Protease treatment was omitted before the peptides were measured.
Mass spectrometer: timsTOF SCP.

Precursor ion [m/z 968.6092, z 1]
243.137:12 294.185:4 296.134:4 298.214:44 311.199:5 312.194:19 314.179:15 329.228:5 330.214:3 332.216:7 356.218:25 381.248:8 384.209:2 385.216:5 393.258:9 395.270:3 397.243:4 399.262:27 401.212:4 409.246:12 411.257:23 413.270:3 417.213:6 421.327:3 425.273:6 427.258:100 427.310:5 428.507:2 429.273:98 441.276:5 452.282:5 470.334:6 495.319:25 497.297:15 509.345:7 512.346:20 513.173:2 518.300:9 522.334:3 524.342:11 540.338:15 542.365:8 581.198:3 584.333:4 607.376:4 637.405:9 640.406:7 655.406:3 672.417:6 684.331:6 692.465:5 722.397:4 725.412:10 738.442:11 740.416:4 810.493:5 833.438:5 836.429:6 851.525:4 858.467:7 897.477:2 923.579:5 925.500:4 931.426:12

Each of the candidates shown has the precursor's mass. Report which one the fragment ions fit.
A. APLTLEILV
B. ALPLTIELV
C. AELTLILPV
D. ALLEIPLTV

Answer: D, ALLEIPLTV.

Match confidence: 0.90
Competing matches: EALLLPLTV 0.05
Marked peaks for the first candidate: 243.137: internal LE, 294.185: internal PLT-H2O, 298.214: b3, 312.194: internal PLT, 332.216: y3, 356.218: internal LLE, 399.262: a4, 409.246: b4-H2O, 411.257: y4-H2O, 425.273: internal IPLT, 427.258: b4, 429.273: y4, 512.346: a5, 522.334: b5-H2O, 524.342: y5-H2O, 540.338: b5, 542.365: y5, 637.405: b6, 851.525: b8